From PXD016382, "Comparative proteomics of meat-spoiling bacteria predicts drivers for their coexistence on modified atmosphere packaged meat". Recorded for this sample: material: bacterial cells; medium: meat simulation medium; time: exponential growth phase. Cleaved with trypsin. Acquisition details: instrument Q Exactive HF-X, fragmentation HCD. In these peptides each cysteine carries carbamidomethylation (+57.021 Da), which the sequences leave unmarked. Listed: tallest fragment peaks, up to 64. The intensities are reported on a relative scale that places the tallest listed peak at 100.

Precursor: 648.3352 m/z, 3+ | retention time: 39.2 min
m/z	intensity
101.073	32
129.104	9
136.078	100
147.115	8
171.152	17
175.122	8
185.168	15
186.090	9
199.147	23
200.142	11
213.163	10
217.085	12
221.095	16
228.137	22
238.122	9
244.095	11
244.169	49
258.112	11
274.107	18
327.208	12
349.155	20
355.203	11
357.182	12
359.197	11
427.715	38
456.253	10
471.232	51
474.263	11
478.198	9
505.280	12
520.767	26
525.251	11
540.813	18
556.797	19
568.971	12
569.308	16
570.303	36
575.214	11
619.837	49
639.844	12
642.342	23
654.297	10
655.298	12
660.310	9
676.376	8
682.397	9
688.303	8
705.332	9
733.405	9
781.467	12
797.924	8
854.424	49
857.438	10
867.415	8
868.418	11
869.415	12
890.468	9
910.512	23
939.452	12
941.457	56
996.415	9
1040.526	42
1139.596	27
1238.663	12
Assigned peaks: imm Q at 101.073; imm Y at 136.078; int. VV-CO at 171.152; y1 at 175.122; int. IV-CO at 185.168; int. GQ at 186.090; int. VV at 199.147; int. NI-CO at 200.142; int. IV at 213.163; b2 at 221.095; int. NI at 228.137; int. EN at 244.095; int. QE at 258.112; int. NIV at 327.208; b3 at 349.155; int. ENI at 357.182; y8^2 at 427.715; int. ENIV at 456.253; y9^2 at 471.232; b4 at 478.198; y5 at 505.280; y10^2 at 520.767; y11^2 at 570.303; b5-NH3 at 575.214; y12^2 at 619.837; y6 at 642.342; y13^2 at 676.376; b6-NH3 at 688.303; b6 at 705.332; y14^2 at 733.405; y15^2 at 797.924; y8 at 854.424; y17^2 at 890.468; y9 at 941.457; y10 at 1040.526; y11 at 1139.596; y12 at 1238.663
Call: YGQENIVVVSPDHSGVSR (confidence 99%)
Mods: none; Precursor error: +15.1 ppm; Backbone bonds with an ion: 13 of 17; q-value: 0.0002; Protein: Putative ribose-phosphate pyrophosphokinase (prs, A0A2X0S8N4); Species: Brochothrix thermosphacta; Observed mass: 1941.984 Da; Order not fixed by the main ion series: P11-D12, S14-S17
Probable second peptide in the scan: TDGIEVLTHSPK [z=2] - y1 at 147.115; b2 at 217.085; y2 at 244.169; b3 at 274.107; y6 at 682.397; y7 at 781.467; y8 at 910.512